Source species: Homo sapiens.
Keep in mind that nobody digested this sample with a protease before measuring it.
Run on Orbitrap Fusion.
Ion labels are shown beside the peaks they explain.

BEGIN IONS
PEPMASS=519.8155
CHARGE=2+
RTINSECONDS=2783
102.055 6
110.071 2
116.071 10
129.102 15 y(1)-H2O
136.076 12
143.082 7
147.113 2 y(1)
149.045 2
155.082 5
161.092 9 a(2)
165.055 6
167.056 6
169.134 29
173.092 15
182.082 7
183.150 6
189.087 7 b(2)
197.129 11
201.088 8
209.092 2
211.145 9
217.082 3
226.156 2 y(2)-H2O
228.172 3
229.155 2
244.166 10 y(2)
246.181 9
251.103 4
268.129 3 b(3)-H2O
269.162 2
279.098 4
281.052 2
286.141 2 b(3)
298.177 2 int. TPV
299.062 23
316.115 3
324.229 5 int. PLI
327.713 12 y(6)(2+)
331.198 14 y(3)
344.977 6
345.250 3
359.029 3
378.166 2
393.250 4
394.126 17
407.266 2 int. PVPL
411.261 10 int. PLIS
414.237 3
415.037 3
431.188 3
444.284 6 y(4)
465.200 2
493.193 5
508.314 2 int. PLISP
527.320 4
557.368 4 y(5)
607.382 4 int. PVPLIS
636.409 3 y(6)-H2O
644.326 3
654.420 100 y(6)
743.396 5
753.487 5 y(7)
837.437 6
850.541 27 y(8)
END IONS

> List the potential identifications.
STPVPLISPK
Certainty: 0.99

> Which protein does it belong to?
MYND-type zinc finger-containing chromatin reader ZMYND8 (ZMYND8, Q9ULU4), residues 540 to 549.

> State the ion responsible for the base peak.
m/z 654.420 corresponds to y(6), i.e. the last 6 residues (PLISPK), charge 1+.

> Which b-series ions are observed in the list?
b2 and b3.

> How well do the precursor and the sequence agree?
The deviation from the calculated m/z of 519.8133 is +4.2 ppm.